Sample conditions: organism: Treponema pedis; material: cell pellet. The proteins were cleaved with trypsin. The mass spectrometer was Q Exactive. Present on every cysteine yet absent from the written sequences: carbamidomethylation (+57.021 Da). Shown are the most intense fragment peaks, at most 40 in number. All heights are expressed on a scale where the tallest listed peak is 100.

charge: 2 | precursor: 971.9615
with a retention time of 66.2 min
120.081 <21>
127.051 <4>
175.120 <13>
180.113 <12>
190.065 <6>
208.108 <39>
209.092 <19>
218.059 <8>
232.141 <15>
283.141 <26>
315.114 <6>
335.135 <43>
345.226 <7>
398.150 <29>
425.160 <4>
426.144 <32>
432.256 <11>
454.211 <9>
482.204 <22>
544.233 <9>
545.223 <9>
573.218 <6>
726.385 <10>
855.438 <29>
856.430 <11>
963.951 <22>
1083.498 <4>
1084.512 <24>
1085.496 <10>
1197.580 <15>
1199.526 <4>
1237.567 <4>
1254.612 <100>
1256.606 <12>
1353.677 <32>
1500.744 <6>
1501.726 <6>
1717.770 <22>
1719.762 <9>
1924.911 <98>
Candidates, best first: {"QPGCFVGLNDEFFSIGR": "99%"}
PTMs: only the fixed ones
Theoretical neutral mass: 1941.9043 Da
Precursor error: +2.1 ppm
Cleavages seen: 13 of 16
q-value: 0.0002
Source protein: M18 family aminopeptidase (TPE_0818, S6A870)
Neutral mass: 1941.908 Da
Fragment annotation:
y11 1254.612
b2-18 208.108
y12 1353.677
b4-17 426.144
y7 855.438
b3 283.141
y9 1084.512
y15 1717.770
immonium F 120.081
b2-17 209.092
y10 1197.580
y2 232.141
y1 175.120
y4 432.256
y6 726.385
int. GC 218.059
y3 345.226
int. PGC 315.114
b5-17 573.218
int. GC-28 190.065
y13 1500.744
y11-17 1237.567
b4-18 425.160
b11-18 1199.526